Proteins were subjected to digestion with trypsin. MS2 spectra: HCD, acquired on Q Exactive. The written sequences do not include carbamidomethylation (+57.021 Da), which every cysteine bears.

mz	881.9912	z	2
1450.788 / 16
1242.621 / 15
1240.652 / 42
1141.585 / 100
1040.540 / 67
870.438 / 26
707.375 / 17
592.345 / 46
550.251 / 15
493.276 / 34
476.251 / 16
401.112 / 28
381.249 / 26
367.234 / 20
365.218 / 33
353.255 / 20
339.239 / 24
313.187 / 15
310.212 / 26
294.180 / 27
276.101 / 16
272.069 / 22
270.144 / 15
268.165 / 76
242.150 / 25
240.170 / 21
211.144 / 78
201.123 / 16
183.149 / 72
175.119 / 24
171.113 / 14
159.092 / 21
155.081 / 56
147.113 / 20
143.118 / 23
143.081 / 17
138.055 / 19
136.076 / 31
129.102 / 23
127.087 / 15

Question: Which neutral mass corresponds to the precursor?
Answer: The expression (m/z − 1.00728) × 2 evaluates to 1761.968 Da.

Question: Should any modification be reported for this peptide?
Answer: No modifications to list.

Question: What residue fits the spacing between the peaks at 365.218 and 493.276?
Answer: Gap 128.058: glutamine (Q), residue mass 128.059.

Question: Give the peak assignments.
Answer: internal GP-CO = 127.09, y1-H2O = 129.10, Imm-Y = 136.08, b2 = 143.08, internal LG-CO = 143.12, y1 = 147.11, internal GP = 155.08, internal LG = 171.11, internal PL-CO = 183.15, internal VT = 201.12, internal PL = 211.14, internal ALG = 242.15, internal LGP = 268.17, y2 = 294.18, internal PLV = 310.21, b4 = 313.19, y3 = 365.22, internal GPLV = 367.23, internal LGPL = 381.25, y4-NH3 = 476.25, y4 = 493.28, y5 = 592.35, y6 = 707.38, y7 = 870.44, y9 = 1040.54, y10 = 1141.59, y11 = 1240.65, y13 = 1450.79

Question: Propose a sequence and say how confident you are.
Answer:
1) AALGPLVTGLYDVQAFK: 0.99

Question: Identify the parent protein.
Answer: Uridine 5'-monophosphate synthase (UMPS, P11172), residues 6 to 22.

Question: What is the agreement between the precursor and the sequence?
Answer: Calculation gives m/z 881.9905, hence an error of +0.8 ppm.

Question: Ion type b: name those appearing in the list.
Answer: b2 and b4.

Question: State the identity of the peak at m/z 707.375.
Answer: At m/z 707.375: y6, corresponding to the last 6 residues (DVQAFK), charge 1+.